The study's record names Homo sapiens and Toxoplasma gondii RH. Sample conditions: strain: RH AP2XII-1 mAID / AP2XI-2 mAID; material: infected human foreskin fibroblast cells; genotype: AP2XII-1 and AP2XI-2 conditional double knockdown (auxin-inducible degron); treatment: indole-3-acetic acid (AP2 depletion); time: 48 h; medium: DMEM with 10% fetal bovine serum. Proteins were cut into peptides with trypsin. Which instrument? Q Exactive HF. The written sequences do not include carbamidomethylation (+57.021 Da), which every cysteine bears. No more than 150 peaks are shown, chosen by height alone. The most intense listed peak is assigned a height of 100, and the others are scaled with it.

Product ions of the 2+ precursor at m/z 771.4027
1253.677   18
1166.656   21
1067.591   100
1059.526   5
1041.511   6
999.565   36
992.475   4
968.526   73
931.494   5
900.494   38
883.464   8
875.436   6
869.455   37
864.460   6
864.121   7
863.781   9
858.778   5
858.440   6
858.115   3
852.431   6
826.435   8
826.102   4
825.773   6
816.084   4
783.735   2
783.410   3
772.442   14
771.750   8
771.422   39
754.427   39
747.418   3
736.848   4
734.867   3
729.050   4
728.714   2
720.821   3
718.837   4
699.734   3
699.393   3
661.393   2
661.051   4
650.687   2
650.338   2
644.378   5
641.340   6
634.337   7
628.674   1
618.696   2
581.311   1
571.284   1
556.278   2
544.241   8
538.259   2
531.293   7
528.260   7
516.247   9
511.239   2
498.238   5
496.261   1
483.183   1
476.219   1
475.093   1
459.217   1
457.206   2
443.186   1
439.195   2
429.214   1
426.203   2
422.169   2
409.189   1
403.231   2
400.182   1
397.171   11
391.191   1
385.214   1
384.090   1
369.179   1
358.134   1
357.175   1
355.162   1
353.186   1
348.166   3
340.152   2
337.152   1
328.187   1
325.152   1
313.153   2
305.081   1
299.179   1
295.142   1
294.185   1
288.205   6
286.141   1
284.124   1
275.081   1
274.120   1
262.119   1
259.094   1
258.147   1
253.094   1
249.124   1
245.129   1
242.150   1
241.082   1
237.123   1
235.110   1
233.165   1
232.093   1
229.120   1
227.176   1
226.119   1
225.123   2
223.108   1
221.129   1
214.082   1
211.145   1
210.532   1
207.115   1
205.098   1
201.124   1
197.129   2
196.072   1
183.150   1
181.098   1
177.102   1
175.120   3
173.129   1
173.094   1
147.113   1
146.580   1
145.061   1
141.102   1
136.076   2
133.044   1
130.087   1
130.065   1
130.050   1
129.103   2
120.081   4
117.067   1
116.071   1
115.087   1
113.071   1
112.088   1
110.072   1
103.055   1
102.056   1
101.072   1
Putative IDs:
* GSSGSVVVDLLYW(kyn)R (prob. 90%)
PTMs: oxidation to kynurenine on W13; Bond coverage: 11 of 13; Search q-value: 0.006; Protein: Isoform B of Reticulon-4 (RTN4, Q9NQC3-2); Precursor neutral mass: 1540.791 Da; Residues the ladder does not order: G1-S2, Y12-W13
Fragment matches: 112.088 is imm. R-NH3, 117.067 is a2, 136.076 is imm. Y, 145.061 is b2, 175.120 is y1, 201.124 is DL-CO internal, 214.082 is b3-H2O, 227.176 is LL internal, 229.120 is DL internal, 232.093 is b3, 328.187 is VDL internal, 348.166 is y2-NH3, 358.134 is b5-H2O, 457.206 is b6-H2O, 511.239 is y3-NH3, 528.260 is y3, 556.278 is b7-H2O, 641.340 is y4, 754.427 is y5, 852.431 is y6-NH3, 869.455 is y6, 883.464 is b10-H2O, 968.526 is y7, 1067.591 is y8, 1166.656 is y9, 1253.677 is y10